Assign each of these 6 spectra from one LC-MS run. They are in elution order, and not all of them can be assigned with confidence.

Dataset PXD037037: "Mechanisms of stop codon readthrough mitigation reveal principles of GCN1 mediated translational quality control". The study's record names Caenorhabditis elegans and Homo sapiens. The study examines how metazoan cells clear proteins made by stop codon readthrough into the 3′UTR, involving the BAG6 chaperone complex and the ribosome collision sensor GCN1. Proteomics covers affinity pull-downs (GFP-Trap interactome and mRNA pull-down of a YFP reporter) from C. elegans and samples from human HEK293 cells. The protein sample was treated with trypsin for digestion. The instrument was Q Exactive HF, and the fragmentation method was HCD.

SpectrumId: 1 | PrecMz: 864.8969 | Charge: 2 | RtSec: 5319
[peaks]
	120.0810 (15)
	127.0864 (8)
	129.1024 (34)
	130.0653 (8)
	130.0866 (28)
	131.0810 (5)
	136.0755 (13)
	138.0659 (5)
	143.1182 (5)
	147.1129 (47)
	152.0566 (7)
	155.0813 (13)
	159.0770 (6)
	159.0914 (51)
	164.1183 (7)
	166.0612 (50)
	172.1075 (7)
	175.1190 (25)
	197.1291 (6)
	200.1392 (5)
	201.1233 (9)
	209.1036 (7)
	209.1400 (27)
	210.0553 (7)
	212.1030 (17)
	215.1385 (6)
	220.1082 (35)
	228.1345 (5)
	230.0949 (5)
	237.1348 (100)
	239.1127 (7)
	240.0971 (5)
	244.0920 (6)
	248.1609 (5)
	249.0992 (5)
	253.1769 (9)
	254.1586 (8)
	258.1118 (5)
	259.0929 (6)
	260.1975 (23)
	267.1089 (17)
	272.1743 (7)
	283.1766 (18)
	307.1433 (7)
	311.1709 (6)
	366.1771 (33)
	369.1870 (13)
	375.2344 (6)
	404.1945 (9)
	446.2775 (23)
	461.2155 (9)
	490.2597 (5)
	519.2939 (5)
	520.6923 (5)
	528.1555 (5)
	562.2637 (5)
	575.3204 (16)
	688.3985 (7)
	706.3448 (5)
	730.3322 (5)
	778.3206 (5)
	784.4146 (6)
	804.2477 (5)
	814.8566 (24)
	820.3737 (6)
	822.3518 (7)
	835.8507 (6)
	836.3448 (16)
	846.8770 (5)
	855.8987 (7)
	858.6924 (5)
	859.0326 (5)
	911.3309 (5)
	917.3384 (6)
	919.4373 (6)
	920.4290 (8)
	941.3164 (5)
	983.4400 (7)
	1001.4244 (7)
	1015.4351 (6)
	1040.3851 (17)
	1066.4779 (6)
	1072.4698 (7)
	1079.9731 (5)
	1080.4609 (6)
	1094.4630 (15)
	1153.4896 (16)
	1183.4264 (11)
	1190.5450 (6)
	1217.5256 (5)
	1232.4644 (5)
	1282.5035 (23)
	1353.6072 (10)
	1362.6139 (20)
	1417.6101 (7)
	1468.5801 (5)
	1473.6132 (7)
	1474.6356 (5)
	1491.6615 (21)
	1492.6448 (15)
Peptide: VHEGDDEEEIEWIK picked at isotope +1, high
Molecular formula: C75H110N18O29; Cleavages seen: 10 of 13; Organism: Caenorhabditis elegans
Ions assigned: y1-H2O = 129.1024 | y1-NH3 = 130.0866 | y1 = 147.1129 | W immonium = 159.0914 | a2 = 209.1400 | b2 = 237.1348 | int(HE-CO) = 239.1127 | int(HE-H2O) = 249.0992 | int(EE) = 259.0929 | y2 = 260.1975 | int(HE) = 267.1089 | b3 = 366.1771 | y3 = 446.2775 | b9^2+ = 520.6923 | y4 = 575.3204 | y5 = 688.3985 | y13^2+ = 814.8566 | b8 = 911.3309 | b9 = 1040.3851 | y9 = 1190.5450 | b11 = 1282.5035 | y11 = 1362.6139 | b12 = 1468.5801 | y12-H2O = 1473.6132 | y12-NH3 = 1474.6356 | y12 = 1491.6615

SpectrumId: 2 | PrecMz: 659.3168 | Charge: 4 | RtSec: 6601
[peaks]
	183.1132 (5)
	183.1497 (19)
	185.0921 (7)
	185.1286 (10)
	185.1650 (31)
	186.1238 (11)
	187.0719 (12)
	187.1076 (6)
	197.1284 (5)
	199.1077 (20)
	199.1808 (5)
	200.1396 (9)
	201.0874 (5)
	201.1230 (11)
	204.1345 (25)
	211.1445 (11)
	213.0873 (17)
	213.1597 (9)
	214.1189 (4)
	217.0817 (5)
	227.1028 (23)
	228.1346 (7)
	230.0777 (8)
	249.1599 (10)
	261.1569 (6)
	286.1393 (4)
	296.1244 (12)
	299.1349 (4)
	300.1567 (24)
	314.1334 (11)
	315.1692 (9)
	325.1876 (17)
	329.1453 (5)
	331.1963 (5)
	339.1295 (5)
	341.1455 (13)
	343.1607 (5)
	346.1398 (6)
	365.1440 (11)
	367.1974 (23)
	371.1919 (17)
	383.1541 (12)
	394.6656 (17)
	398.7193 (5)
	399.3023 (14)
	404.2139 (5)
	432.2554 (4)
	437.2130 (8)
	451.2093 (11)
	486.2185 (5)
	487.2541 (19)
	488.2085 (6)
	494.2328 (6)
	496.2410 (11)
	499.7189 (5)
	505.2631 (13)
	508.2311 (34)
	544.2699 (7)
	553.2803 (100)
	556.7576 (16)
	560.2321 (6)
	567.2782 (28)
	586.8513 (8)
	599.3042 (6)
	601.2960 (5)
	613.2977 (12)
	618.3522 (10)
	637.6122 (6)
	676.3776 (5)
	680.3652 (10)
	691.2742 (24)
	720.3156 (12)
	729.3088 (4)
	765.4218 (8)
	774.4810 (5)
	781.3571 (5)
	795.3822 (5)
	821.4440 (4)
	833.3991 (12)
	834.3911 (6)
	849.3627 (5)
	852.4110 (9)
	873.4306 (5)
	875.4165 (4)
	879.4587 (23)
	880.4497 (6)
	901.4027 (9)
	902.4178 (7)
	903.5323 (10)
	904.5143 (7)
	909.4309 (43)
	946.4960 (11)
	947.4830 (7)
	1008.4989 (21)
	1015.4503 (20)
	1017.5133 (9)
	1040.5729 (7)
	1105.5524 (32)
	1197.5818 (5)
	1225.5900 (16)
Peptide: GGHHGNMPINPLPDTSVGGDIAEYGK picked at isotope +1, high
Molecular formula: C113H173N33O38S; Cleavages seen: 16 of 25; Organism: Caenorhabditis elegans
Ions assigned: y2-H2O = 186.1238 | y2-NH3 = 187.1076 | y2 = 204.1345 | int(VGG) = 214.1189 | int(GGD) = 230.0777 | int(GDI) = 286.1393 | int(PDT-H2O) = 296.1244 | int(DIA) = 300.1567 | int(PDT) = 314.1334 | int(PIN) = 325.1876 | int(VGGD) = 329.1453 | int(GGDI) = 343.1607 | b7^2+ = 346.1398 | y3 = 367.1974 | b8^2+ = 394.6656 | b9^2+ = 451.2093 | y4 = 496.2410 | b10-NH3^2+ = 499.7189 | b10^2+ = 508.2311 | b11^2+ = 556.7576 | b6 = 560.2321 | y5 = 567.2782 | b12^2+ = 613.2977 | y6 = 680.3652 | b7 = 691.2742 | y7 = 795.3822 | y8-H2O = 834.3911 | y8 = 852.4110 | b9 = 901.4027 | y9 = 909.4309 | y10 = 1008.4989 | b10 = 1015.4503 | b12 = 1225.5900

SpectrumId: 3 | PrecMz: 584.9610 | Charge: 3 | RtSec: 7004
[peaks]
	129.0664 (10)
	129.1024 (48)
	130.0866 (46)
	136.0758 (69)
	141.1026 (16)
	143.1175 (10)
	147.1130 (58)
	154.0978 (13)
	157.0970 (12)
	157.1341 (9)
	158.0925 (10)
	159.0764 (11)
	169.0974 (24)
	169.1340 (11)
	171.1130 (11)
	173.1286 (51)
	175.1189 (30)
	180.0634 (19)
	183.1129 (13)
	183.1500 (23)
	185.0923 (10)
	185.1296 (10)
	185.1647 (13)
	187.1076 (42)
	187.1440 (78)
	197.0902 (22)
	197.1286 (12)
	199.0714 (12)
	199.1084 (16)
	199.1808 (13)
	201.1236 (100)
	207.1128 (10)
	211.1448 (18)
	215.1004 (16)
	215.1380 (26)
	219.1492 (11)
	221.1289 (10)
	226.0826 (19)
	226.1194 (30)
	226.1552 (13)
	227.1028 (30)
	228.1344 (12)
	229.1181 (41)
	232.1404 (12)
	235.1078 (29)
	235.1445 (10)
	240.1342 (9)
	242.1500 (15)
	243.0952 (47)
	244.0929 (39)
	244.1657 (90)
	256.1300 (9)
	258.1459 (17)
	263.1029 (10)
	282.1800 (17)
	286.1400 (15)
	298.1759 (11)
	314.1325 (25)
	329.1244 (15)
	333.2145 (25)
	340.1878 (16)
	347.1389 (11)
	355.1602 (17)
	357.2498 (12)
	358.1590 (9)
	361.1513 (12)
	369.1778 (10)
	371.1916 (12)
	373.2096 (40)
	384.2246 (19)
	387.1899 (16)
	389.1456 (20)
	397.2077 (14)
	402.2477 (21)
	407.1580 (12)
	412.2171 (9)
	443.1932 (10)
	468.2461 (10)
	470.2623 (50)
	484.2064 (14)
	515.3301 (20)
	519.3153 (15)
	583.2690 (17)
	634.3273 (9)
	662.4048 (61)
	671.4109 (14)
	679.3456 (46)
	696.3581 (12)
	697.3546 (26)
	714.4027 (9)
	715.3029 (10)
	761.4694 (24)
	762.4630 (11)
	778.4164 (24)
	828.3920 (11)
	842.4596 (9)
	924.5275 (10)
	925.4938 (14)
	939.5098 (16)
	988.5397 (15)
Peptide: LPSAGVGDMFVC[Carbamidomethyl]SVK[Carboxymethyl]K, low
Ions assigned: y1-H2O = 129.1024 | y1-NH3 = 130.0866 | y1 = 147.1130 | a2 = 183.1500 | b2 = 211.1448 | b3 = 298.1759 | y2 = 333.2145 | y4 = 519.3153 | y5 = 679.3456 | b8 = 697.3546 | y6 = 778.4164 | b9 = 828.3920

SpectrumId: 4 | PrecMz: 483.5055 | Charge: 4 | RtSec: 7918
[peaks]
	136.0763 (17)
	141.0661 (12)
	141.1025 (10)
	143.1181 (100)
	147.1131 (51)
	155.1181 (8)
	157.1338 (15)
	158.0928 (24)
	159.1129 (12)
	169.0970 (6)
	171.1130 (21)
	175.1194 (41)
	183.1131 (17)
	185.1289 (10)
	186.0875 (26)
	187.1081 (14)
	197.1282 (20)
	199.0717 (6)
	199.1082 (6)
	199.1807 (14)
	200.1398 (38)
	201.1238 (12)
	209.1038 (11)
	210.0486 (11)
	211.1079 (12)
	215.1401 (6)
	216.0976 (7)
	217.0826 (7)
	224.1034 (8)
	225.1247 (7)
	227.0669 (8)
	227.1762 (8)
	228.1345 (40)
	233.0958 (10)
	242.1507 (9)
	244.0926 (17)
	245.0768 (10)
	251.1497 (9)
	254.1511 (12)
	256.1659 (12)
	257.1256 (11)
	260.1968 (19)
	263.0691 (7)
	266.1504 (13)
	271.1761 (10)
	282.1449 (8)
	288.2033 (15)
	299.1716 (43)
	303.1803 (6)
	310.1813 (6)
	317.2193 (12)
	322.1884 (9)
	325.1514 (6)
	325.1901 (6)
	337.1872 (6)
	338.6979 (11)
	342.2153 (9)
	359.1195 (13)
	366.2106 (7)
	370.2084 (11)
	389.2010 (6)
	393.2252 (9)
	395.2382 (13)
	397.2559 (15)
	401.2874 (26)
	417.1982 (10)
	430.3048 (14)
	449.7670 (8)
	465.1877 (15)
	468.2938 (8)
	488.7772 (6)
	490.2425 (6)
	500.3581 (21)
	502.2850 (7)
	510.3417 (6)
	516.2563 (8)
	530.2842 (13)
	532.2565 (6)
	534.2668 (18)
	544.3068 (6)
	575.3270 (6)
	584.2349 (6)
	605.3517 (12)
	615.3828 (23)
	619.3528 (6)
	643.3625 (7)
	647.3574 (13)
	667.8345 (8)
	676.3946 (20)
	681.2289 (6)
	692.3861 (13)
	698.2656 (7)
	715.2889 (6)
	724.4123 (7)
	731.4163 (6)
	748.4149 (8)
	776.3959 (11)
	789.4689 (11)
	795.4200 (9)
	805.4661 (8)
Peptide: none found

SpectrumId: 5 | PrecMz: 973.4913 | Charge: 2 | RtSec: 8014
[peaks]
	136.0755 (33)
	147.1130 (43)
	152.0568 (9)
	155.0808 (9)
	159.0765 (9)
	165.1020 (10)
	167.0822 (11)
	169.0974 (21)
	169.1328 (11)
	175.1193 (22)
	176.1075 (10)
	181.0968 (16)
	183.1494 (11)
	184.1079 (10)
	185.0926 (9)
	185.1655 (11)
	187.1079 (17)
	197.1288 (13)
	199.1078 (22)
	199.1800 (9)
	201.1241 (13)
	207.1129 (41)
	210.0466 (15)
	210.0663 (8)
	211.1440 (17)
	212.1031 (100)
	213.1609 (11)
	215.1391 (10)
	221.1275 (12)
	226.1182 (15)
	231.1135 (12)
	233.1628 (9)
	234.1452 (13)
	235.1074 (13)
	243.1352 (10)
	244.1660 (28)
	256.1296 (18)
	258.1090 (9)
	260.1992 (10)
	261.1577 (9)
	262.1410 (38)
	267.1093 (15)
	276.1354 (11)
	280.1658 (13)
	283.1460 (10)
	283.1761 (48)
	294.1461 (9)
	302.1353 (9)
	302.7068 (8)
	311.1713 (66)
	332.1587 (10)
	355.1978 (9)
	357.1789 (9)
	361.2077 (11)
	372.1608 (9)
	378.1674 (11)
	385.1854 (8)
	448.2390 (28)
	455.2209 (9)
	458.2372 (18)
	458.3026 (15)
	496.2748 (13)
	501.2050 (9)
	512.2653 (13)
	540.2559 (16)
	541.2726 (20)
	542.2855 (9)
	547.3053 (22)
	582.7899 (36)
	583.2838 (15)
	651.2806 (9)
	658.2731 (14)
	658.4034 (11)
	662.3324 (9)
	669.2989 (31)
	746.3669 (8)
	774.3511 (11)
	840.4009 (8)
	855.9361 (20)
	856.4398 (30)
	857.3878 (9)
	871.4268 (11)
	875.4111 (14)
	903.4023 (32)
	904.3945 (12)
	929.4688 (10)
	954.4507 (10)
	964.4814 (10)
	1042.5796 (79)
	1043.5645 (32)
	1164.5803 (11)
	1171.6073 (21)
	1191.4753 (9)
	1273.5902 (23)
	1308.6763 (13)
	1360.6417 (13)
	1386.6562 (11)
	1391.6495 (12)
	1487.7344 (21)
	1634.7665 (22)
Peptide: SFPASFHEPGLLDVSVDK picked at isotope +1, high
Molecular formula: C89H133N21O28; Cleavages seen: 12 of 17; Organism: Caenorhabditis elegans
Ions assigned: y1 = 147.1130 | a2 = 207.1129 | b2 = 235.1074 | int(PAS) = 256.1296 | y2 = 262.1410 | int(DVS) = 302.1353 | b3 = 332.1587 | y3 = 361.2077 | b4-H2O = 385.1854 | y4 = 448.2390 | int(PGLLD) = 496.2748 | int(SFHE) = 501.2050 | int(PASFH) = 540.2559 | y5 = 547.3053 | y6 = 662.3324 | int(PASFHE) = 669.2989 | b7 = 774.3511 | y16^2+ = 855.9361 | y16^2+ iso1 = 856.4398 | b8 = 903.4023 | y17^2+ = 929.4688 | p-NH3^2+ = 964.4814 | y10 = 1042.5796 | y11 = 1171.6073 | y12 = 1308.6763

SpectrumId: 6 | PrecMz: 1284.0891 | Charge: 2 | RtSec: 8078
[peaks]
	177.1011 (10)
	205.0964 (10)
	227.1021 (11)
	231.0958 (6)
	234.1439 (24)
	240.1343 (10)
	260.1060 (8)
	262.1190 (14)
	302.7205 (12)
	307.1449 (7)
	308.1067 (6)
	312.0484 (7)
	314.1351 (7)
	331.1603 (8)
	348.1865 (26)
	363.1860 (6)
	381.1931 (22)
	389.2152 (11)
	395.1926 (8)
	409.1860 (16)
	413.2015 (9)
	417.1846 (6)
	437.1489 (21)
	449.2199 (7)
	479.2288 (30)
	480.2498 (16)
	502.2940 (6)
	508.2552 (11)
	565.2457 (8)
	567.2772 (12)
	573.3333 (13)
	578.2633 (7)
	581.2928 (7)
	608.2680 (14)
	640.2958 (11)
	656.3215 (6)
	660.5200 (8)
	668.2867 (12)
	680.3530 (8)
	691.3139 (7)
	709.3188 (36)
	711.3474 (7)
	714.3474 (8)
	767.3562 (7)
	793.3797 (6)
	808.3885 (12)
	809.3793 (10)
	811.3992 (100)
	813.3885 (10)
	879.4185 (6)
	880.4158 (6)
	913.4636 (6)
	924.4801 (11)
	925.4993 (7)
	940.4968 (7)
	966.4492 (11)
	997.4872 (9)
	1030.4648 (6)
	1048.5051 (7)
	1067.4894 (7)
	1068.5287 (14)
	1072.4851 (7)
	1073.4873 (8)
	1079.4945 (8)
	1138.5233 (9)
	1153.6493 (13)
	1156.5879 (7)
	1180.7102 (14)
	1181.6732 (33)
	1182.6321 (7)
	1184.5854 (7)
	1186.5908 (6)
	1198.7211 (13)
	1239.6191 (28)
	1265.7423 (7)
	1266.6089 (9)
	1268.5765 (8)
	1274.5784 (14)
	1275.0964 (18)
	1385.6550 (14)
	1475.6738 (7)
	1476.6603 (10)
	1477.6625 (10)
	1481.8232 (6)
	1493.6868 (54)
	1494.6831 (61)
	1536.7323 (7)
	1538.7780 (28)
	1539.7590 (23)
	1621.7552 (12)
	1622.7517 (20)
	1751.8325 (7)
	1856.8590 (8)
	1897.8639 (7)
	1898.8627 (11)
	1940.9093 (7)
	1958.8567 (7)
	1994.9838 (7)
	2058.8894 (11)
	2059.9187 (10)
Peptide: GFGFVC[Carbamidomethyl]FEKPEEATSAVTEMNSK picked at isotope +2, high
Molecular formula: C112H169N27O38S2; Cleavages seen: 17 of 22
Ions assigned: a2 = 177.1011 | b2 = 205.0964 | y2 = 234.1439 | b3 = 262.1190 | y3-NH3 = 331.1603 | y3 = 348.1865 | a4 = 381.1931 | b4 = 409.1860 | int(C[Carbamidomethyl]FE) = 437.1489 | y4 = 479.2288 | b5 = 508.2552 | int(C[Carbamidomethyl]FEK) = 565.2457 | y5 = 608.2680 | b6 = 668.2867 | y6-H2O = 691.3139 | y6 = 709.3188 | y7 = 808.3885 | y15^2+ = 811.3992 | y8 = 879.4185 | y8 iso1 = 880.4158 | y9 = 966.4492 | y10 = 1067.4894 | b9 = 1072.4851 | b9 iso1 = 1073.4873 | y11 = 1138.5233 | p-NH3^2+ = 1274.5784 | y14-H2O = 1475.6738 | y14-NH3 = 1476.6603 | y14-NH3 iso1 = 1477.6625 | y14 = 1493.6868 | y14 iso1 = 1494.6831 | y15 = 1621.7552 | y15 iso1 = 1622.7517 | b17 = 1856.8590 | y17 = 1897.8639 | y17 iso1 = 1898.8627 | b18-NH3 = 1940.9093